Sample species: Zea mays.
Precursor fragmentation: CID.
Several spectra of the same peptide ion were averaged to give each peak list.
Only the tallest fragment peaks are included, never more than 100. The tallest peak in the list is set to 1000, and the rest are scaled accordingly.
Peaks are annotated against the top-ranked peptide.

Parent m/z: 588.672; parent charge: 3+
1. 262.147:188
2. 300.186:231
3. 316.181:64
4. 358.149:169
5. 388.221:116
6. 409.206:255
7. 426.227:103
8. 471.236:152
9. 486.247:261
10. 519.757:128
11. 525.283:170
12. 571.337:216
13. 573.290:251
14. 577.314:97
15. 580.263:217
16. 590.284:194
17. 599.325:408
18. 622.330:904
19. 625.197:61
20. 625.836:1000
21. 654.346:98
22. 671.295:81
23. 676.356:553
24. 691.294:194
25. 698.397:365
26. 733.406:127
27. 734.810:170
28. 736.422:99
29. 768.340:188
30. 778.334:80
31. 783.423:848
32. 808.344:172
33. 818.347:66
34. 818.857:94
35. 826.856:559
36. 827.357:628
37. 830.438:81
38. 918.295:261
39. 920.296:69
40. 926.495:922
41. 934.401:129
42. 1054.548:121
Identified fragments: y2 262.147, b3 300.186, internal-TLT 316.181, internal-TPVQ 426.227, y5 573.290, y10++ 577.314, y11++ 625.836, y12++ 676.356, y14++ 783.423, y8 926.495, y9 1054.548
Putative peptide: VVTLTPVQPQKPVDSR
ID confidence: near certain, 99%
Formula: C78H134N22O24
Calculated mass: 1762.9941 Da
Explained intensity: 39%
Bonds covered: 9 of 15